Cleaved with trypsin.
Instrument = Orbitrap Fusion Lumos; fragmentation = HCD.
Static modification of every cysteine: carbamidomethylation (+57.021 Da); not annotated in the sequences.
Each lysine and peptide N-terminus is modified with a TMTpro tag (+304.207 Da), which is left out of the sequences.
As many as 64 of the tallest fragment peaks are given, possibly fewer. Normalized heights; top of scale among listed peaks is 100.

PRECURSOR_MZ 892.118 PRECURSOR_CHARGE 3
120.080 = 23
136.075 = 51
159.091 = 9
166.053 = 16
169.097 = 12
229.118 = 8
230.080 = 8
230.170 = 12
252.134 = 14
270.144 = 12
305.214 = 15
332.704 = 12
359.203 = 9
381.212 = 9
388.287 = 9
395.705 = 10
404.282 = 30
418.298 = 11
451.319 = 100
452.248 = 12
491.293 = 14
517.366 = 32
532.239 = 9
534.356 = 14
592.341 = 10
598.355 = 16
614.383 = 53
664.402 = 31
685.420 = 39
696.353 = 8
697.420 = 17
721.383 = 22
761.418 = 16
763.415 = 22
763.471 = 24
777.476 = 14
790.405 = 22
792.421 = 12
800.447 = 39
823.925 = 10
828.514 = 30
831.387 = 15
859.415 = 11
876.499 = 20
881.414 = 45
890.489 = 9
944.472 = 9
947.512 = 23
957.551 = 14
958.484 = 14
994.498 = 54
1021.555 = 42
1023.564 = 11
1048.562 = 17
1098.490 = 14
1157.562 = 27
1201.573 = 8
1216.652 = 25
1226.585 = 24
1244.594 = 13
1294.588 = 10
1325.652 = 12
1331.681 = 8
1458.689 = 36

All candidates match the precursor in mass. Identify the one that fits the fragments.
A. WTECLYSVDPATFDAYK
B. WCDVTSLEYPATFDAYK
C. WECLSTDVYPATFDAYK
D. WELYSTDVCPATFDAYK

A, that is, WTECLYSVDPATFDAYK.

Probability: 99%
Annotation: y1 451.319, y2 614.383, y3 685.420, y4 800.447, y5 947.512, y6 1048.562, y8 1216.652, y9 1331.681, b1 491.293, b2 592.341, b3 721.383, b4 881.414, b5 994.498, b6 1157.562, b7 1244.594, b9 1458.689, b7-18 1226.585, b8-18 1325.652, internal PA 169.097, internal PAT-18 252.134, internal PAT 270.144, internal PATFD 532.239, F immonium 120.080, Y immonium 136.075, W immonium 159.091, cleaved tag 305.214